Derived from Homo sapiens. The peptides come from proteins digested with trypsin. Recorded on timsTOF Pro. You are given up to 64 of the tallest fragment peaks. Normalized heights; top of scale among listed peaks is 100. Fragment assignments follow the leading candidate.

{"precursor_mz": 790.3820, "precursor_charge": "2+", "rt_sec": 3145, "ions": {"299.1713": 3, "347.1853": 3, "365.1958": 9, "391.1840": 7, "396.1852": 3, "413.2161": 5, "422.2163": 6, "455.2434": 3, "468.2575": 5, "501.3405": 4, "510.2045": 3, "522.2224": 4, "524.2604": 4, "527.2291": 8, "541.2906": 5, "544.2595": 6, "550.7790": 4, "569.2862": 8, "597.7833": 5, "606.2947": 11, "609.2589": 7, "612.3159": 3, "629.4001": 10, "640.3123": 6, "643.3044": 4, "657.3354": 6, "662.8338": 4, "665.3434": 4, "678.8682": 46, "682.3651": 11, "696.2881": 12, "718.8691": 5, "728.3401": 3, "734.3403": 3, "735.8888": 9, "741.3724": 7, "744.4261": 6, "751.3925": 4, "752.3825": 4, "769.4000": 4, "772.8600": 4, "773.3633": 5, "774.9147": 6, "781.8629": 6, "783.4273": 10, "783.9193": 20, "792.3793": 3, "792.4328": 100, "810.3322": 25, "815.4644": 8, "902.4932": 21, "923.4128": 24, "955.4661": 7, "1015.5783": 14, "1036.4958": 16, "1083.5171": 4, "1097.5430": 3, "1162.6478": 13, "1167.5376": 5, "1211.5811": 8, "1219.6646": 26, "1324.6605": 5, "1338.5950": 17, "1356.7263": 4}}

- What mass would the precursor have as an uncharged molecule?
  Take the m/z, subtract 1.00728, multiply what remains by 2, and you get 1578.749 Da.

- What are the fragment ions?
  y7 at 810.33, y8 at 923.41, y12 at 1338.60, y9 at 1036.50, y6 at 696.29, b5-NH3 at 527.23, y5 at 609.26, y3 at 391.18, b5 at 544.26, p-NH3++ at 781.86, b6 at 657.34, b6-NH3 at 640.31, y10 at 1167.54, b4 at 413.22, y4 at 522.22, b4-NH3 at 396.19, b3 at 299.17

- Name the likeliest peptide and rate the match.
  LQGNMLLNSSMEDK (firm)

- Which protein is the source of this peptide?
  Ermin (ERMN, Q8TAM6), residues 64 to 77.

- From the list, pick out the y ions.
  y3, y4, y5, y6, y7, y8, y9, y10 and y12.

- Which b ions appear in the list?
  b3, b4, b5 and b6.